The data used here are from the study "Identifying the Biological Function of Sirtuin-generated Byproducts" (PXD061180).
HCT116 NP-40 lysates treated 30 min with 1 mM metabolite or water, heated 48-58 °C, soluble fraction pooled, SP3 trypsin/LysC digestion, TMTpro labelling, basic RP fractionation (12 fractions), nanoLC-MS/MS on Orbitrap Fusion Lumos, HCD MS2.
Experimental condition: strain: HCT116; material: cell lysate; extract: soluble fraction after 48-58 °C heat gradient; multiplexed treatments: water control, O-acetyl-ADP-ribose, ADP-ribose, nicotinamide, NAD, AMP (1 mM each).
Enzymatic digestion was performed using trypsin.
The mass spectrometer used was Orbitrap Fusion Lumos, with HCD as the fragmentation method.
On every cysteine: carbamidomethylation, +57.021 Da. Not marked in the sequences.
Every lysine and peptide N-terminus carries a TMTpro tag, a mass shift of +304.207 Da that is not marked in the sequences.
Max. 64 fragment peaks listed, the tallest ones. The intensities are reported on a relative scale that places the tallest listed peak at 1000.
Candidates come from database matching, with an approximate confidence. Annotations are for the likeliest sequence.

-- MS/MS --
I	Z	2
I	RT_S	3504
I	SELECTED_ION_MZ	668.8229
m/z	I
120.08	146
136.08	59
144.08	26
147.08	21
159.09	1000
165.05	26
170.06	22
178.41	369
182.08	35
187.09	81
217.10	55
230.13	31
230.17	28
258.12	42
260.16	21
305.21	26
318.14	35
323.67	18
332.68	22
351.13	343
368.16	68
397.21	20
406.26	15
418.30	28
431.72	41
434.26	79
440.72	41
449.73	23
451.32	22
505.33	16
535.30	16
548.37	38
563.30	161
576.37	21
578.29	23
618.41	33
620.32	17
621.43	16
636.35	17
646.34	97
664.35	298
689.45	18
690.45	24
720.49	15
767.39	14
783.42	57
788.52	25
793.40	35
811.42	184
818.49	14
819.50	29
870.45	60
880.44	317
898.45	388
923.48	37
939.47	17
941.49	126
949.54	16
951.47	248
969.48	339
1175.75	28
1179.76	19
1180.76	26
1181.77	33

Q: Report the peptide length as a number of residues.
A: Peptide length = 8 residues.

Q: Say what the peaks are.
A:
182.08: y1 +Y
368.16: y2 +W
434.26: b1 +E
563.30: b2 +E
664.35: b3 +T
811.42: b4 +F
898.45: b5 +S
969.48: b6 +A
646.34: b3-H2O
793.40: b4-H2O
880.44: b5-H2O
951.47: b6-H2O
406.26: a1
535.30: a2
636.35: a3
783.42: a4
870.45: a5
941.49: a6
230.13: AW-CO internal
258.12: AW internal
120.08: imm. F
136.08: imm. Y
159.09: imm. W
305.21: tag ion

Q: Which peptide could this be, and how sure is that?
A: EETFSAWY
Posterior probability: 0.99

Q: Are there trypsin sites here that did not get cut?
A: No.

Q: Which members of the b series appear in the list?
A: b1, b2, b3, b4, b5 and b6.